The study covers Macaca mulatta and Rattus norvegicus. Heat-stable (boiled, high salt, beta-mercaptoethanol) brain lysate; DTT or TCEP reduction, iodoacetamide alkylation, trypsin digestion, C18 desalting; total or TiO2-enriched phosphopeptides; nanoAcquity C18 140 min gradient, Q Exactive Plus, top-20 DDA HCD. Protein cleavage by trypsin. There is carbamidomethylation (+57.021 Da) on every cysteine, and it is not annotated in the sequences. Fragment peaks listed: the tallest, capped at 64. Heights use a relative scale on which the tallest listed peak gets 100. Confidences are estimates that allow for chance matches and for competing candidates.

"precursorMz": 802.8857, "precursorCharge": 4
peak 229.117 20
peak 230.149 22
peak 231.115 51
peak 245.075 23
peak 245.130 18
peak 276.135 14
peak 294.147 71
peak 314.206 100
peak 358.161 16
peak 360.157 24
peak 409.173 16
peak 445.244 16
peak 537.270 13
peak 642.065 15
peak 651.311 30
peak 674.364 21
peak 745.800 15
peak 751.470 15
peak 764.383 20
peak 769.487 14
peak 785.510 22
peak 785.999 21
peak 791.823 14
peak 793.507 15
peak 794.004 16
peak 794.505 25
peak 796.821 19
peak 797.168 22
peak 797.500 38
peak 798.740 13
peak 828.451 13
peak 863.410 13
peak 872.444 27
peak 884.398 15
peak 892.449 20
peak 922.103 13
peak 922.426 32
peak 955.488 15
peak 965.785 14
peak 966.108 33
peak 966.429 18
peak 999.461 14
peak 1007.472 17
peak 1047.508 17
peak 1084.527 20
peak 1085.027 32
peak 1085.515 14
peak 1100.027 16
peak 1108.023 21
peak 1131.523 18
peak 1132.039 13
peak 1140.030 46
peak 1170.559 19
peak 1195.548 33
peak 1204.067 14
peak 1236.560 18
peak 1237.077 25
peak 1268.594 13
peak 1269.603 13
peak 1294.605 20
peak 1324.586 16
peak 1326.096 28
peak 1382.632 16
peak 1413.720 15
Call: TLVMLDEQGEQLERIEEGMDQINKDM[Oxidation]K
Probability correct: 0.99
Mods: oxidation on M26
Precursor mass error: +1.2 ppm
Intensity explained: 44%
Backbone bonds with an ion: 15 of 26
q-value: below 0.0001
Residues the ladder does not order: T1-V3, G9-E16, G18-M19, M26-K27
Assignments:
314.206: b3
294.147: y2
1140.030: y19++
1195.548: y10
651.311: y5
1326.096: y22++
360.157: int MLD
230.149: y2-CH4SO
892.449: y7
764.383: y6
1131.523: y19-NH3++
1007.472: y8
409.173: y3
1382.632: y23++
445.244: b4
358.161: int LDE
1324.586: y11
884.398: y22+++
1204.067: y20++
965.785: y24+++
276.135: y2-H2O
828.451: y7-CH4SO
922.103: y23+++
537.270: y4
1268.594: y21++